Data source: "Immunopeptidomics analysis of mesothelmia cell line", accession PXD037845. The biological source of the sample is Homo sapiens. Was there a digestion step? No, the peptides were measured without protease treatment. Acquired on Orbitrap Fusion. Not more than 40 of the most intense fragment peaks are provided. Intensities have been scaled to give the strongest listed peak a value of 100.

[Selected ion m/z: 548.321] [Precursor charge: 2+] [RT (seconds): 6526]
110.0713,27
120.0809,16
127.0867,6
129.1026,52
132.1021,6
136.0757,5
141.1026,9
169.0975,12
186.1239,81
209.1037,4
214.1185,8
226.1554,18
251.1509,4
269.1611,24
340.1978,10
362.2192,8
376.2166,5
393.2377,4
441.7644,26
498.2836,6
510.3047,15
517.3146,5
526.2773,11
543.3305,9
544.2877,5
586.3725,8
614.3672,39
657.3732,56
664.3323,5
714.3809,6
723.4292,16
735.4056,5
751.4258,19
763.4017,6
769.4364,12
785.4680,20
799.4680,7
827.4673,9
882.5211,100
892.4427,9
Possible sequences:
- NVPKFGLAHL (confidence 99%)
Monoisotopic mass: 1094.6237 Da
Share of listed intensity explained: 67%
Bond coverage: 7 of 9
Source protein: Ubiquitin-fold modifier-conjugating enzyme 1 (UFC1, Q9Y3C8)
Taxon: Homo sapiens
Observed mass: 1094.627 Da
Peaks accounted for: [(132.1021, "y1 +L"), (269.1611, "y2 +H"), (340.1978, "y3 +A"), (510.3047, "y5 +GL"), (657.3732, "y6 +F"), (785.4680, "y7 +K"), (393.2377, "y7²⁺"), (882.5211, "y8 +P"), (441.7644, "y8²⁺"), (214.1185, "b2 +NV"), (251.1509, "y2-H2O"), (186.1239, "a2"), (209.1037, "internal-AH"), (226.1554, "internal-PK"), (543.3305, "internal-PKFGL"), (614.3672, "internal-PKFGLA"), (110.0713, "imm H"), (120.0809, "imm F")]